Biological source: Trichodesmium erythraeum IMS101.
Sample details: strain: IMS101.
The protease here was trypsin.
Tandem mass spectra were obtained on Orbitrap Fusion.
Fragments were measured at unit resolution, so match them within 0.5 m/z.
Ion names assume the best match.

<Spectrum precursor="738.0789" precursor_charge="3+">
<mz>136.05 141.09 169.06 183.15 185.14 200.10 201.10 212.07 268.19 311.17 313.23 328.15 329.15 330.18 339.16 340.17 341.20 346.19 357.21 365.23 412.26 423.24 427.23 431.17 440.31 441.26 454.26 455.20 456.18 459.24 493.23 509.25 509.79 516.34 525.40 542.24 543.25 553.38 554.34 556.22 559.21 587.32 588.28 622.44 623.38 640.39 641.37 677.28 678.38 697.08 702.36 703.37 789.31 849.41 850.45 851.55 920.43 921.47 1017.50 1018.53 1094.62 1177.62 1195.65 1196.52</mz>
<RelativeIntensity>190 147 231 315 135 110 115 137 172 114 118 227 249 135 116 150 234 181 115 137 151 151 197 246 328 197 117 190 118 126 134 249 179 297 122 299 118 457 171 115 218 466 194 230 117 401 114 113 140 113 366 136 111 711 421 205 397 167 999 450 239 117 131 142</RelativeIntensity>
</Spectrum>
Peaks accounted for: 200.10 [y2-H2O]; 201.10 [y2-NH3]; 313.23 [a3]; 328.15 [y3-H2O]; 329.15 [y3-NH3]; 341.20 [b3]; 346.19 [y3]; 412.26 [a4]; 423.24 [b4-NH3]; 440.31 [b4]; 459.24 [y4]; 509.25 [y10^2+]; 516.34 [y5]; 525.40 [a5]; 553.38 [b5]; 554.34 [b5 isotope]; 587.32 [y6]; 588.28 [y6 isotope]; 622.44 [b6-H2O]; 640.39 [b6]; 641.37 [b6 isotope]; 702.36 [y7]; 703.37 [y7 isotope]; 849.41 [y8]; 920.43 [y9]; 921.47 [y9 isotope]; 1017.50 [y10]; 1018.53 [y10 isotope]; 1094.62 [b10]; 1177.62 [b11-H2O]; 1195.65 [b11]
Peptide: KLVVISPIEDTPAFDAGIQAK, 0.99
Formula: C101H166N24O31; Monoisotopic mass: 2211.2151 Da; Precursor mass error: -0.1 ppm; Explained intensity: 60%; Cleavages seen: 13 of 20; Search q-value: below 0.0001; Protein: Carboxyl-terminal-processing protease (Tery_4518, Q10W72); Stretches of unproven order: K1-V3, P7-D10, Q19-K21